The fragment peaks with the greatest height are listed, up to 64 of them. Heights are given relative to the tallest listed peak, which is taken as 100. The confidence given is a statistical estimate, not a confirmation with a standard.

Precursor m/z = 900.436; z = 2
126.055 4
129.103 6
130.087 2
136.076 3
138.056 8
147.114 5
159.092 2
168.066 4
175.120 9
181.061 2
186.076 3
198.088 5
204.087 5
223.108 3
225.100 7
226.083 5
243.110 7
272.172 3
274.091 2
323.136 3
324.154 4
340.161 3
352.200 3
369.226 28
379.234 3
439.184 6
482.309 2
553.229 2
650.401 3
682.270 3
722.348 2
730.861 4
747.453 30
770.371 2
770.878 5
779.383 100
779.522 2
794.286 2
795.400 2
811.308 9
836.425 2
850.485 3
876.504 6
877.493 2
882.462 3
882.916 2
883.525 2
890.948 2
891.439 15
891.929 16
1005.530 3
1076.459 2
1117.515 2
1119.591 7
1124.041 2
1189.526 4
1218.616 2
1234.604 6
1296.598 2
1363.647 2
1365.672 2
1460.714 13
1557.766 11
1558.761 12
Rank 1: QNPPEDNEEPPALPPR [firm, 99%]
PTMs: none
Theoretical neutral mass: 1798.8486 Da
Share of listed intensity explained: 77%
Order not shown by the fragments: Q1-N2, P11-A12
Peak assignments:
126.055 4 ?
129.103 6 ?
130.087 2 ?
136.076 3 ?
138.056 8 ?
147.114 5 ?
159.092 2 ?
168.066 4 ?
175.120 9 y1
181.061 2 ?
186.076 3 ?
198.088 5 ?
204.087 5 ?
223.108 3 ?
225.100 7 b2-H2O
226.083 5 b2-NH3
243.110 7 b2
272.172 3 y2
274.091 2 ?
323.136 3 b3-NH3
324.154 4 PPE internal
340.161 3 b3
352.200 3 y3-NH3
369.226 28 y3
379.234 3 PPAL internal
439.184 6 PPED internal
482.309 2 y4
553.229 2 PPEDN internal
650.401 3 y6
682.270 3 PPEDNE internal
722.348 2 y13-NH3++
730.861 4 y13++
747.453 30 y7
770.371 2 y14-H2O++
770.878 5 y14-NH3++
779.383 100 y14++
779.522 2 ?
794.286 2 ?
795.400 2 ?
811.308 9 ?
836.425 2 ?
850.485 3 ?
876.504 6 y8
877.493 2 ?
882.462 3 ?
882.916 2 ?
883.525 2 ?
890.948 2 ?
891.439 15 prec-H2O++
891.929 16 prec-NH3++
1005.530 3 y9
1076.459 2 ?
1117.515 2 ?
1119.591 7 y10
1124.041 2 ?
1189.526 4 ?
1218.616 2 ?
1234.604 6 y11
1296.598 2 ?
1363.647 2 y12
1365.672 2 ?
1460.714 13 y13
1557.766 11 y14
1558.761 12 y14 isotope

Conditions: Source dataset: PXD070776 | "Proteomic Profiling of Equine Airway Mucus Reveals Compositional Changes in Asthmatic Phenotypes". Material from Equus caballus was analysed. The sample: material: airway mucus from bronchoalveolar lavage fluid; extract: Alcian Blue precipitated mucus pellet, FASP tryptic digest. Cleaved with trypsin. Recorded with HCD fragmentation (instrument: Q Exactive HF).